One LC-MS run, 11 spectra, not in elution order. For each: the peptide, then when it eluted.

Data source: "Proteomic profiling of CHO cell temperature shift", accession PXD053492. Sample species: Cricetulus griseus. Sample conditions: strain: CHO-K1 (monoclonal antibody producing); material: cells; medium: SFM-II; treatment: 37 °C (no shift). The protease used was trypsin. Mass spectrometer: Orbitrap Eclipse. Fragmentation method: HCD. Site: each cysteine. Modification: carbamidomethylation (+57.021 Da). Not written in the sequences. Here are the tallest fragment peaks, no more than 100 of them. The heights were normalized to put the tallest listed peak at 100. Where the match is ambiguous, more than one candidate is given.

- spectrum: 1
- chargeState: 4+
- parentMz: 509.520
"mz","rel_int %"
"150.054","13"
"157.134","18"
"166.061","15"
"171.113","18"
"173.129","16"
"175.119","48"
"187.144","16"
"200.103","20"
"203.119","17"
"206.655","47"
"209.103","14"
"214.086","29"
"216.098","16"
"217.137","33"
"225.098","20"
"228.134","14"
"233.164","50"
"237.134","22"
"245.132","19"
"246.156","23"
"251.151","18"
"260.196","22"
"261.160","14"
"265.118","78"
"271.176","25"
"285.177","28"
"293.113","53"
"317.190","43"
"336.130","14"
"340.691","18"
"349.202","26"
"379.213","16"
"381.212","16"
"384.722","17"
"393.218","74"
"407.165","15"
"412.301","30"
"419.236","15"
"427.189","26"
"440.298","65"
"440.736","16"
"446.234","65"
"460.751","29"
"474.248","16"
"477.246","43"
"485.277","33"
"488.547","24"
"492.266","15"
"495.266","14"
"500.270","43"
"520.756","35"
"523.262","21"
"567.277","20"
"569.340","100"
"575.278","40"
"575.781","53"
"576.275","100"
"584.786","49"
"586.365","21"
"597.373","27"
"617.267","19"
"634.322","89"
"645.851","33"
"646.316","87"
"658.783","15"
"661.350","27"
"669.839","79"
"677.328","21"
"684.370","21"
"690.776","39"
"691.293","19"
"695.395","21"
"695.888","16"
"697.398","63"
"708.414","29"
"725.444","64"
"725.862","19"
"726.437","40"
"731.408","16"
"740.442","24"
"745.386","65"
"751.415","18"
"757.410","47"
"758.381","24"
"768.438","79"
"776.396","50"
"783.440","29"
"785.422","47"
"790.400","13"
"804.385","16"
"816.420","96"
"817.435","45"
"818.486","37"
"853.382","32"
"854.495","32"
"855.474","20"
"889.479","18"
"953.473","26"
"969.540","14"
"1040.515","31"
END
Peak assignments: b5+ (569.34), y11-NH3++ (576.28), y8+ (816.42), y12++ (634.32), y6+ (646.32), b7+ (768.44), y13++ (669.84), y4+ (446.23), y7+ (745.39), b4+ (440.30), b6+ (697.40), y11-H2O++ (575.78), y11++ (584.79), y1+ (175.12), y3+ (317.19), y9++ (477.25), y5+ (575.28), y10++ (520.76), b12++ (645.85), y10+ (1040.52), a4+ (412.30), b5++ (285.18), b6++ (349.20), y9+ (953.47), a7+ (740.44), y2+ (246.16), int QA (200.10), int SH (225.10), int GI (171.11), b7-NH3+ (751.42), b6-NH3++ (340.69), b7++ (384.72), int QS (216.10), int VQ (228.13), int HA (209.10)
Candidate sequences: {"LRGIEQAVQSHAVAEEAAR": "near certain"}
Eluted at 52.0 min

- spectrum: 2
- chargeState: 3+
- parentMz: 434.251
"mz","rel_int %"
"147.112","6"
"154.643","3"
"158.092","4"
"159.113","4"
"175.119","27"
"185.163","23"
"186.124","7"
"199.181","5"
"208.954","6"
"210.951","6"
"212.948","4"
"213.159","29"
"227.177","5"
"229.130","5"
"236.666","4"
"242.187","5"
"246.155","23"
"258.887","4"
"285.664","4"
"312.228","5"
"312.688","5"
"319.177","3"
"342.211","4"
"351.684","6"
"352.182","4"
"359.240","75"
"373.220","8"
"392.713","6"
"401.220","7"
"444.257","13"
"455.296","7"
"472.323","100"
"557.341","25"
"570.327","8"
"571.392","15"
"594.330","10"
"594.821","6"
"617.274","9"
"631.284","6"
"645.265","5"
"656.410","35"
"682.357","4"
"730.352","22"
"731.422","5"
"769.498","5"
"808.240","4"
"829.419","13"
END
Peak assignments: y4+ (472.32), y3+ (359.24), y1+ (175.12), y2+ (246.16), b6+ (730.35), y5+ (571.39), b7+ (829.42), y10++ (594.33), b5+ (570.33), b4+ (455.30), int LL-CO (199.18), y2-NH3+ (229.13), y6+ (731.42), int LL (227.18), b2+ (242.19), y1-NH3+ (158.09), y3-NH3+ (342.21), b5++ (285.66), y4++ (236.67)
Candidate sequences: {"IKNVDCVLLAR": "near certain"}
Probably co-isolated: VLVLAPTR, charge 2, m/z 434.78; its peaks: b2+ (213.16), b3+ (312.23), y3+ (373.22), y4+ (444.26), y5+ (557.34), y6+ (656.41)
Eluted at 57.5 min

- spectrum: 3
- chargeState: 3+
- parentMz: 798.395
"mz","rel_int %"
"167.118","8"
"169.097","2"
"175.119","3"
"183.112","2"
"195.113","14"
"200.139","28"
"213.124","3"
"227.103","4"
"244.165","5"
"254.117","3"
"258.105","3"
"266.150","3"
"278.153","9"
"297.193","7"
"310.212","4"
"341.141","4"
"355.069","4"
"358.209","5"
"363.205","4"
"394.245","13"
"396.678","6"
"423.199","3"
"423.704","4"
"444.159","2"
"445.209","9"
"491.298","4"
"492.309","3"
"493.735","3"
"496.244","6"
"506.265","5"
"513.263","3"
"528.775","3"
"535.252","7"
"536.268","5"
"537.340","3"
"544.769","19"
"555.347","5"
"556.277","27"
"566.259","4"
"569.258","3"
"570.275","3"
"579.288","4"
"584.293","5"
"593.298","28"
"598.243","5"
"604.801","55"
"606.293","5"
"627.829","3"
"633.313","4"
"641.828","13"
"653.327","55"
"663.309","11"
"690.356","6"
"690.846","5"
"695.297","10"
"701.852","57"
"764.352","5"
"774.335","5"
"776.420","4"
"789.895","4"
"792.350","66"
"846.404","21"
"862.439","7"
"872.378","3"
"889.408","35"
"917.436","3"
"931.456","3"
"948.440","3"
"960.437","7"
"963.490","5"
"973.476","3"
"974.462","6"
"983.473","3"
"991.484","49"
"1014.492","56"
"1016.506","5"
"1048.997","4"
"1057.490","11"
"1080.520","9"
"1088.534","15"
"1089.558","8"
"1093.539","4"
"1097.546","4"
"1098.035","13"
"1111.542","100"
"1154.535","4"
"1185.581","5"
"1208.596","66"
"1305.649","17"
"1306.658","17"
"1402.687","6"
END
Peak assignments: y10+ (1111.54), y11+ (1208.60), y13++ (701.85), y9+ (1014.49), y12++ (653.33), y11++ (604.80), b10+ (991.48), b12++ (593.30), b2+ (200.14), y10++ (556.28), y7+ (846.40), b11++ (544.77), y12+ isotope (1306.66), y12+ (1305.65), b11+ (1088.53), int PP (195.11), b13++ (641.83), b4+ (394.25), y2+ (278.15), int PP-CO (167.12), b3+ (297.19), int PPPGGE (535.25), b9+ (862.44), b10-NH3+ (974.46), b10++ (496.24), b14++ (690.36), y13+ (1402.69), b12+ (1185.58), int PGGEQE (598.24), y4+ (506.27), a10+ (963.49), b12-H2O++ (584.29), y7++ (423.70), b5+ (491.30), int EP (227.10), y20++ (1049.00), b13-NH3++ (633.31), y10-H2O+ (1093.54), int PPGGEQ (566.26), y8+ (917.44), int PQDVE (569.26), b10-H2O+ (973.48), b6-NH3++ (266.15), int PA (169.10), b2-NH3+ (183.11)
Candidate sequences: {"AKPPPGGEQEPPPPPAPQDVEMK": "near certain"}
Eluted at 55.9 min

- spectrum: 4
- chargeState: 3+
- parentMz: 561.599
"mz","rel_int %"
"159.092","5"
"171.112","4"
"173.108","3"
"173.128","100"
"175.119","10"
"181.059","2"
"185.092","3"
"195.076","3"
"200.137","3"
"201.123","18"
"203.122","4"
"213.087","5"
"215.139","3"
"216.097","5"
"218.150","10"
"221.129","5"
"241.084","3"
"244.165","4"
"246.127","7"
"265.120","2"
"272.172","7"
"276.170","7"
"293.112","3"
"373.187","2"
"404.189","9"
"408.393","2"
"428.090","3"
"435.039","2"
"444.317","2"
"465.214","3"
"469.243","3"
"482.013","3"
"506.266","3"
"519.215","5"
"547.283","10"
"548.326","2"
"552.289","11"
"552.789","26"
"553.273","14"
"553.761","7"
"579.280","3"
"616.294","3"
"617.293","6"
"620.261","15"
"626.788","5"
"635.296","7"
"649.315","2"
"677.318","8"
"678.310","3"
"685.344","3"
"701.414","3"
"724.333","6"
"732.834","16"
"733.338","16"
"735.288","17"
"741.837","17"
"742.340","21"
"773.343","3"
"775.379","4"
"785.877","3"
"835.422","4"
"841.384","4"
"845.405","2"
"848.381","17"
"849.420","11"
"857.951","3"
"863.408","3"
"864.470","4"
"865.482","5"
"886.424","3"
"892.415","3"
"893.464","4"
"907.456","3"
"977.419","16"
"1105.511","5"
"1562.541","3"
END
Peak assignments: a2+ (173.13), y12++ isotope (742.34), b2+ (201.12), y12++ (741.84), y6+ (735.29), y7+ (848.38), y8+ (977.42), y12-H2O++ isotope (733.34), y12-H2O++ (732.83), y5+ (620.26), y1+ (175.12), y3+ (404.19), y11++ (677.32), int FK (276.17), y9+ (1105.51), y10++ (626.79), y4+ (519.22), b7+ (835.42)
Candidate sequences: {"SIETFKEIDTDNDR": "near certain"}
Eluted at 55.6 min

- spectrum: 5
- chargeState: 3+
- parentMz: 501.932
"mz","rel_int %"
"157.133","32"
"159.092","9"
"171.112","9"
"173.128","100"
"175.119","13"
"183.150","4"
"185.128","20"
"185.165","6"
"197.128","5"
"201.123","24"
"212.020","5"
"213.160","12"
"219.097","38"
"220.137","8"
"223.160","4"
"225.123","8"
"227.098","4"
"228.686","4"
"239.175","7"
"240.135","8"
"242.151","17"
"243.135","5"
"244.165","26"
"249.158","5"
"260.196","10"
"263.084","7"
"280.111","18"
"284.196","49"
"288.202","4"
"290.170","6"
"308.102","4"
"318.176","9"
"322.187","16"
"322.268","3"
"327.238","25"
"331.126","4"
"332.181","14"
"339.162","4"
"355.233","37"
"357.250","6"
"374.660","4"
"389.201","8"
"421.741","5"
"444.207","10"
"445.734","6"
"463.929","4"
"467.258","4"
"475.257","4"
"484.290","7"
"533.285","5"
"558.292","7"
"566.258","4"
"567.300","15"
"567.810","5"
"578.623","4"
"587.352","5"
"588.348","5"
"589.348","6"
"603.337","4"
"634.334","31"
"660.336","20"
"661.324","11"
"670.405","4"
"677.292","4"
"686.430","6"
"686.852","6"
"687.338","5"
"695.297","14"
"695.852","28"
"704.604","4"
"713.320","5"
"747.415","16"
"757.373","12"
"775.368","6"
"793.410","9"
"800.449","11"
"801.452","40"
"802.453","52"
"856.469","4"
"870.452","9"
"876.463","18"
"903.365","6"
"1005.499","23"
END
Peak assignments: a2+ (157.13), y5+ (634.33), y12++ (695.85), y8+ (1005.50), b2+ (185.13), y11++ (660.34), y7+ (876.46), b3+ (242.15), y6+ (747.42), y9++ (567.30), y1+ (175.12), b7+ (757.37), int GEKE (444.21), b8+ (870.45), y9-H2O++ (558.29), y12-H2O++ (686.85), y12-NH3++ (687.34), y2+ (288.20)
Candidate sequences: {"LAGEKEELMSQIR": "near certain"}
Eluted at 55.2 min

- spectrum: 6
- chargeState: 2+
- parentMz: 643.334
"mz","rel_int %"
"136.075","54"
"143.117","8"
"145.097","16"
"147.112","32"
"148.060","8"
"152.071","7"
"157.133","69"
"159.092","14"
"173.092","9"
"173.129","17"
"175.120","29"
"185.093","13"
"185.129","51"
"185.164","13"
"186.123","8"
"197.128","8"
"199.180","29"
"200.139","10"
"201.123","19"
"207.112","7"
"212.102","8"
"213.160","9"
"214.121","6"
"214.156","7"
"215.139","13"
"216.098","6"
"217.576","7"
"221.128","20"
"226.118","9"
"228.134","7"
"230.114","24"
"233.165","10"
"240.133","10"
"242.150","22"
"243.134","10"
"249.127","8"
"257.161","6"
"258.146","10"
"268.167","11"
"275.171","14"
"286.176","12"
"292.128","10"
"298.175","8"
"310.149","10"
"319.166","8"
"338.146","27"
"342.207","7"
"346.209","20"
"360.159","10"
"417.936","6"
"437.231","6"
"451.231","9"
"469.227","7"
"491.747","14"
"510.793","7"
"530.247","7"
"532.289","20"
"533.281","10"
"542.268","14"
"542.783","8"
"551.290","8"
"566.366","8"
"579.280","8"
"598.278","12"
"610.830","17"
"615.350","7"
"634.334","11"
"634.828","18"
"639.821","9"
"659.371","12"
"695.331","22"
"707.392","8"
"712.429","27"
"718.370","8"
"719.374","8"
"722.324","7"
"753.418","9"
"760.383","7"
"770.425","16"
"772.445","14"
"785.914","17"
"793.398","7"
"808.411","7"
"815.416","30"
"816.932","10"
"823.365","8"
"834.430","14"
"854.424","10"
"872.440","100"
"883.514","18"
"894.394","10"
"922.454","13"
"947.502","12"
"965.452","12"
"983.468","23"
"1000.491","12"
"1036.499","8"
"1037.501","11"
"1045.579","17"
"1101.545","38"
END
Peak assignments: y7+ (872.44), a2+ (157.13), b2+ (185.13), y9+ (1101.55), y1+ (147.11), y6+ (815.42), y8-NH3+ (983.47), y3+ (346.21), y4+ (532.29), p-NH3++ (634.83), y2+ (275.17), y9-H2O++ (542.27), imm. W (159.09), b8-H2O+ (922.45), b3+ (286.18), y8+ (1000.49), b3-H2O+ (268.17), p-H2O++ (634.33), y2-NH3+ (258.15), y5+ (718.37), y2-H2O+ (257.16)
Candidate sequences: {"ALTQGPWWAQK": "near certain"}
Eluted at 78.1 min

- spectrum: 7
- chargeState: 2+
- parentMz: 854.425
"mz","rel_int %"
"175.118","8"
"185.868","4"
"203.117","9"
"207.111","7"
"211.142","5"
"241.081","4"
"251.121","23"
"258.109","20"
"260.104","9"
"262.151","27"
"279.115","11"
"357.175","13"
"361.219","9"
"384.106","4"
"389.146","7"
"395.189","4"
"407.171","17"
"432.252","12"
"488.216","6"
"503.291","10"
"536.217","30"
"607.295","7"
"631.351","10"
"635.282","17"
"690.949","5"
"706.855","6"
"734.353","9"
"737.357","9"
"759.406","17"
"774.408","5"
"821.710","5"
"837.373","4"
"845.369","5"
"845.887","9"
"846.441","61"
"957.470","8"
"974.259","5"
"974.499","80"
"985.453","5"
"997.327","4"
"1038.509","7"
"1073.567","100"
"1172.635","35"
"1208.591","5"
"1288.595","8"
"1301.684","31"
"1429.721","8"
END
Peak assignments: y10+ (1073.57), y9+ (974.50), y8+ (846.44), y11+ (1172.64), y12+ (1301.68), b4+ (536.22), y2+ (262.15), a2+ (251.12), int QE (258.11), y7+ (759.41), b5+ (635.28), b3+ (407.17), int QEV (357.18), y4+ (432.25), b2+ (279.12), y6+ (631.35), y5+ (503.29), y3+ (361.22), int MQ (260.10), b6+ (734.35), y9-NH3+ (957.47), y13+ (1429.72), y1+ (175.12), int MQE (389.15), int MQEV (488.22), y13-NH3++ (706.86)
Candidate sequences: {"FMQEVVQSQQAAVSR": "near certain"}
Eluted at 63.3 min

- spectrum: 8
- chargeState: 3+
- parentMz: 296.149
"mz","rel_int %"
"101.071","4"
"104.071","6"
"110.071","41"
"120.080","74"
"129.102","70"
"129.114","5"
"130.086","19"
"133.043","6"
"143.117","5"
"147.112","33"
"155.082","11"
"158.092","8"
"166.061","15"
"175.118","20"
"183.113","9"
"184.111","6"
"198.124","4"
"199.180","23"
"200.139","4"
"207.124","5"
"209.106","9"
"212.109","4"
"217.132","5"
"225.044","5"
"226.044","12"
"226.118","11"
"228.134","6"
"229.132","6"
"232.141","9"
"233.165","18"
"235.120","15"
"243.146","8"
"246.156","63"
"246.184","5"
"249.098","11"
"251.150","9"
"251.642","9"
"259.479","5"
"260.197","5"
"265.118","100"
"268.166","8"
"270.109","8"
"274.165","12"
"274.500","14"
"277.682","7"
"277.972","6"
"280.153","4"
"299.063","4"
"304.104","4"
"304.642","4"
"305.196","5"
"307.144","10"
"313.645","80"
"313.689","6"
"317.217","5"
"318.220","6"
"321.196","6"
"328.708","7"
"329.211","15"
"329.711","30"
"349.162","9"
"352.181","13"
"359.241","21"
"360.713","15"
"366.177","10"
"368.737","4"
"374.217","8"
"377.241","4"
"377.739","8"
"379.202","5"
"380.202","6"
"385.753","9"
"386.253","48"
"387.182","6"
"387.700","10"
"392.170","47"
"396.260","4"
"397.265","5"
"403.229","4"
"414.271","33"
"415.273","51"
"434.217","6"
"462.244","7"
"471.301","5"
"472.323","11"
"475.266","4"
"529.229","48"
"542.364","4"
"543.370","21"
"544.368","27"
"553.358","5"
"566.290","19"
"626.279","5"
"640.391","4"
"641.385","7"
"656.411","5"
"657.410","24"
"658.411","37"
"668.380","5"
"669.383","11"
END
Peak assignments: y4++ (265.12), y5++ (313.65), imm. F (120.08), y4+ (529.23), y3+ (392.17), imm. H (110.07), y1+ (175.12), a2+ (233.17), y2+ (232.14), y1-NH3+ (158.09), b2-H2O+ (243.15), y6++ (387.18), imm. C(cam) (133.04), y5+ (626.28), imm. R (129.11)
Candidate sequences: {"LFPHCGR": "near certain"}
Probably co-isolated: ILNKPGLK, charge 3, m/z 294.86; its peaks: y1+ (147.11), y2+ (260.20), y3+ (317.22), y4+ (414.27), y5+ (542.36), y6+ (656.41)
Eluted at 26.8 min

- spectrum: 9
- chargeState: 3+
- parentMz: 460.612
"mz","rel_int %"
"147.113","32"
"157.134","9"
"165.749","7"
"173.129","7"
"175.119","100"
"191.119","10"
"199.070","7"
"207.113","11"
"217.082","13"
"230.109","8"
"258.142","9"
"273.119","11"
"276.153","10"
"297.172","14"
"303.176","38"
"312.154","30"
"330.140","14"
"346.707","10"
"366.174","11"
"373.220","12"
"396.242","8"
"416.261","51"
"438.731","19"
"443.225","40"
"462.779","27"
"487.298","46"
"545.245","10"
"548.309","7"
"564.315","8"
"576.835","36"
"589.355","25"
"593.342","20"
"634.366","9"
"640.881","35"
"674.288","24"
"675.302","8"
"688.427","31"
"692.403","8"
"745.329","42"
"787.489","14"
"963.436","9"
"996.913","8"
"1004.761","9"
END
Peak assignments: b9-H2O++ (487.30), y10++ (576.84), y11++ (640.88), y1+ (147.11), y6+ (688.43), y8++ (462.78), y5+ (589.36), b5+ (593.34), b5++ (297.17), y7+ (787.49), int VEH (366.17), b6++ (346.71), y2+ (276.15), y2-H2O+ (258.14), b6+ (692.40), b7++ (396.24)
Candidate sequences: {"VKVEHVVSILEK": "near certain"}
Probably co-isolated: MRGEAEAFAIGAR, charge 3, m/z 460.23; its peaks: y1+ (175.12), y3+ (303.18), y4+ (416.26), b5+ (545.25), y6+ (634.37), b6+ (674.29), b7+ (745.33), b9+ (963.44)
Eluted at 52.9 min

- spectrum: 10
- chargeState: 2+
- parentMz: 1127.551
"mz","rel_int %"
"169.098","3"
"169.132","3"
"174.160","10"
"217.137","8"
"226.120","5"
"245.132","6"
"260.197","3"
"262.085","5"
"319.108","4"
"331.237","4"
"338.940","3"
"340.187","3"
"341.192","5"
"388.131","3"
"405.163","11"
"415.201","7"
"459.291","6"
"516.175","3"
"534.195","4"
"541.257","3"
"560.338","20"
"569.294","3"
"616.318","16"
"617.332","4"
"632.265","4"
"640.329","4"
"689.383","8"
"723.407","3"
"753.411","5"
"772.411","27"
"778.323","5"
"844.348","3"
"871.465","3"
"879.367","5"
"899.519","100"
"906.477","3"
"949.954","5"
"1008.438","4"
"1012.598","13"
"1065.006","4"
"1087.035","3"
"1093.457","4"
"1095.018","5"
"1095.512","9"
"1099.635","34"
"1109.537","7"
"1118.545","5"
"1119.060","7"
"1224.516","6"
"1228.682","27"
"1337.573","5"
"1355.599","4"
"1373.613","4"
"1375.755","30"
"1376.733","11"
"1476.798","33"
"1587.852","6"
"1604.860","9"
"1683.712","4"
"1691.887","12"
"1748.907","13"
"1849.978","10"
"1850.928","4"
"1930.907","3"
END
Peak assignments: y8+ (899.52), y10+ (1099.64), y13+ (1476.80), y12+ (1375.76), y11+ (1228.68), y5+ (560.34), y16+ (1748.91), y9+ (1012.60), y15+ (1691.89), b3+ (405.16), y14+ (1604.86), a2+ (217.14), y6+ (689.38), y4+ (459.29), b2+ (245.13), b8+ (879.37), int CT (262.09), p-H2O++ (1118.55), b7+ (778.32), int PLETQA (640.33), y3+ (331.24), int CTG (319.11), b12+ (1355.60), b9-H2O+ (1008.44), int PLE (340.19), y2+ (260.20), int PLETQ (569.29)
Candidate sequences: {"LMCTGSQTFESLPLETQALK": "near certain"}
Eluted at 101.0 min

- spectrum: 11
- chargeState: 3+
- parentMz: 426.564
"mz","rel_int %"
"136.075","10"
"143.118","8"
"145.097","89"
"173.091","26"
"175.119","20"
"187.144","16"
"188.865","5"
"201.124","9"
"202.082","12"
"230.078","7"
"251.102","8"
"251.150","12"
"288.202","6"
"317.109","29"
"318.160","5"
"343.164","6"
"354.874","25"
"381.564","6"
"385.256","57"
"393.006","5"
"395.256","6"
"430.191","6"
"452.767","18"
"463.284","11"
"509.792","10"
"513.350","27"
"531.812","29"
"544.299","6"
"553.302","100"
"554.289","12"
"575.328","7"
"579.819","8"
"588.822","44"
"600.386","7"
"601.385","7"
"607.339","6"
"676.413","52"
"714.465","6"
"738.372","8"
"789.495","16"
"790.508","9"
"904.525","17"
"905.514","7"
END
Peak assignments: y9++ (553.30), a2+ (145.10), y3+ (385.26), y5+ (676.41), y10++ (588.82), int SND (317.11), y4+ (513.35), b2+ (173.09), y1+ (175.12), y7++ (452.77), y7+ (904.53), y6+ (789.50), int SN (202.08), imm. Y (136.08), y8++ (509.79), y10-H2O++ (579.82), int ND (230.08), y9-H2O++ (544.30), y2+ (288.20), y6++ (395.26), int SNDL (430.19), int NDL (343.16)
Candidate sequences: {"TASNDLYKPLR": "near certain"}
Eluted at 42.7 min